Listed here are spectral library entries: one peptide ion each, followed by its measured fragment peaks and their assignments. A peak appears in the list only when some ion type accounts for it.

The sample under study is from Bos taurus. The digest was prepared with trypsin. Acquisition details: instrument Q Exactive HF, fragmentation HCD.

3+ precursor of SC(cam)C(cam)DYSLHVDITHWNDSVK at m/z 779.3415
[147.113,45.4] y1;
[220.075,28.7] a2;
[248.070,100.0] b2;
[725.859,46.8] y12++;
[748.373,44.7] y6;
[825.916,37.5] y14++;
[885.426,36.5] y7;
[907.454,39.6] y15++;
[964.969,43.8] y16++;
[986.479,29.8] y8;
[1044.965,96.8] y17++;
[1214.581,39.3] y10;
[1313.650,27.1] y11
Posterior probability: 0.99

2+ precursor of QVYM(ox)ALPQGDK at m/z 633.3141
[147.113,12.2] y1;
[200.139,41.9] a2;
[210.124,11.6] b2-H2O;
[219.080,4.2] internal M(ox)A;
[226.118,4.2] internal PQ;
[228.134,16.4] b2;
[311.106,6.9] internal YM(ox);
[319.162,15.8] y3;
[374.171,13.5] b3-NH3;
[382.144,8.8] internal YM(ox)A;
[398.168,10.2] internal PQGD;
[429.210,4.5] y4-H2O;
[438.218,3.8] y8++;
[447.218,3.8] y4;
[487.749,4.1] y9-CH4SO++;
[495.227,4.1] internal YM(ox)AL;
[519.750,8.2] y9++;
[521.207,28.0] b4-NH3;
[526.260,7.2] y5-H2O;
[544.273,100.0] y5;
[592.238,10.6] b5-NH3;
[624.308,58.8] prec-H2O++;
[657.357,18.2] y6;
[704.345,11.0] b6-H2O;
[728.394,38.6] y7;
[875.434,16.8] y8;
[974.497,22.3] y9-CH4SO;
[1004.491,4.9] b9;
[1038.493,33.6] y9
Posterior probability: 0.99